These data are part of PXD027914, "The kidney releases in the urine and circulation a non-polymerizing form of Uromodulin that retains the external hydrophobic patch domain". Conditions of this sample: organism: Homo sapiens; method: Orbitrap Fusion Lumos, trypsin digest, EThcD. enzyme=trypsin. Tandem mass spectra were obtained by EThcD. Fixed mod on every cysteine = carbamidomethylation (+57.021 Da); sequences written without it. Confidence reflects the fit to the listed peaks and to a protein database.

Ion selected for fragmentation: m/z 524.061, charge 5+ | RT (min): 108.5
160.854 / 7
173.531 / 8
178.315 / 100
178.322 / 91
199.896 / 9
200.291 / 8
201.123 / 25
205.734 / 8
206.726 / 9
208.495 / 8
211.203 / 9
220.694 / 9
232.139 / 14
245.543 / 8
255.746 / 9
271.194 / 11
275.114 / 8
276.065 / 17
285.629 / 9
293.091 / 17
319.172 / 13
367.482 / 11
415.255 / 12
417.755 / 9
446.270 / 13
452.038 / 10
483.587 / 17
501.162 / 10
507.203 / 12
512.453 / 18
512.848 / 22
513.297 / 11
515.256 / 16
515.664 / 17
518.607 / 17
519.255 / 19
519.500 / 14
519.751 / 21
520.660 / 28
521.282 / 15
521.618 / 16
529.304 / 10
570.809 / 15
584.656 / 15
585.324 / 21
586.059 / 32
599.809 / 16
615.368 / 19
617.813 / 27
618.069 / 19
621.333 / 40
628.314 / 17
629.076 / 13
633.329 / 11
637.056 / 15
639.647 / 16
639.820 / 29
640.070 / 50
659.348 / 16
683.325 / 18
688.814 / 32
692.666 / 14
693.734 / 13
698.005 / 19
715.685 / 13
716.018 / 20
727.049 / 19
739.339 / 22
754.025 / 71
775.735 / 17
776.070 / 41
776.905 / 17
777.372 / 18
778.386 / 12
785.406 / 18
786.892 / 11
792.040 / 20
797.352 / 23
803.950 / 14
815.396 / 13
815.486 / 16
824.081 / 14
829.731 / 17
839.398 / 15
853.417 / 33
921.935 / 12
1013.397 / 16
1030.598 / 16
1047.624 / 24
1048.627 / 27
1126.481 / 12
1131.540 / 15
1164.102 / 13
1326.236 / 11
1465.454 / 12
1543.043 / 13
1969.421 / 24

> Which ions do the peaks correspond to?
z6 at 659.348; z9^2+ at 513.297; z10^2+ at 570.809; z11^2+ at 621.333; z15^3+ at 584.656; z19^3+ at 775.735; b2 at 276.065; c2 at 293.091; c7 at 1013.397; c7^2+ at 507.203; c8 at 1126.481; c10^2+ at 688.814; c11^2+ at 739.339; c17^3+ at 715.685; c18^3+ at 754.025; c19^3+ at 792.040; c20^3+ at 829.731; c17^3+ M+1 at 716.018; z19^3+ M+1 at 776.070

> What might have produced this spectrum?
  DCYLCHFLLHTDRPISVDNLK (99%)

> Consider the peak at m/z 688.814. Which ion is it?
The signal at m/z 688.814 is annotated c10^2+: the first 10 residues (DCYLCHFLLH), charge 2+.

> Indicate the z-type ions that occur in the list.
z6, z9, z10, z11, z15 and z19.

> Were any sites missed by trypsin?
None.